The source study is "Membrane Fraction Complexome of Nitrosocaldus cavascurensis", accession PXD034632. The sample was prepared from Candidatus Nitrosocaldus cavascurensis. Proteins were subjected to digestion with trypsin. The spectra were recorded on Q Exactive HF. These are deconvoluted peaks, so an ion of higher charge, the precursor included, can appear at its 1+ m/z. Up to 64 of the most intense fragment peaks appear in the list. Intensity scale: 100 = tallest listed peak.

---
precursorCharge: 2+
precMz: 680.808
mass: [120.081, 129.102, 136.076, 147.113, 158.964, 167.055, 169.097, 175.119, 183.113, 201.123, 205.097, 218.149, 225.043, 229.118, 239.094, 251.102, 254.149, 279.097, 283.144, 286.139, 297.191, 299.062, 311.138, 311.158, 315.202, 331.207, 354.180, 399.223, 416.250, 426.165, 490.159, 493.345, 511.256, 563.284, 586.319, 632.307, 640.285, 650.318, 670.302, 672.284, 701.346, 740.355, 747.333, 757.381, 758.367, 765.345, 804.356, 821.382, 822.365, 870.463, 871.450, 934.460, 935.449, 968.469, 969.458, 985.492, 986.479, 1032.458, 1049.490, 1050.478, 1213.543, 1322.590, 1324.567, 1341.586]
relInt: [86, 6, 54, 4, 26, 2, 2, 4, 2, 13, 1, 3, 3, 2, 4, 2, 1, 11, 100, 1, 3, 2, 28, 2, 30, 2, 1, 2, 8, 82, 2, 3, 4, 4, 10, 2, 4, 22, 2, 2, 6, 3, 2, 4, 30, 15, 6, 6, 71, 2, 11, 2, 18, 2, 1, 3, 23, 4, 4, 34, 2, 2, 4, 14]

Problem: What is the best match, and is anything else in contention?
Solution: FYDIGN[Deamidated]SM[Oxidation]TPAK (prob. 99%)

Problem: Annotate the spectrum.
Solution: 120.081 [imm(F)], 129.102 [y1-H2O], 136.076 [imm(Y)], 147.113 [y1], 169.097 [internal PA], 201.123 [y2-NH3], 218.149 [y2], 229.118 [internal DI], 251.102 [internal YD-CO], 279.097 [internal YD], 283.144 [a2], 286.139 [internal DIG], 297.191 [y3-H2O], 311.138 [b2], 315.202 [y3], 399.223 [y4-NH3], 416.250 [y4], 426.165 [b3], 563.284 [y5], 586.319 [y6-CH4SO], 632.307 [y6-H2O], 650.318 [y6], 701.346 [y7-CH4SO], 747.333 [y7-H2O], 758.367 [y8-CH4SO], 765.345 [y7], 804.356 [y8-H2O], 822.365 [y8], 871.450 [y9-CH4SO], 935.449 [y9], 986.479 [y10-CH4SO], 1032.458 [y10-H2O], 1050.478 [y10], 1213.543 [y11]

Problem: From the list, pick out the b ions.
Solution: b2 and b3.

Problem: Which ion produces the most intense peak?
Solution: m/z 283.144 is a2: the first 2 residues (FY), charge 1+, minus CO.

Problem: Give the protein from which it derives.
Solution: Fe-S oxidoreductase (NCAV_0726, A0A2K5AQL7), residues 492 to 503.

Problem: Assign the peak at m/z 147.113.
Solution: Peak at m/z 147.113, assigned y1: the last residue (K), charge 1+.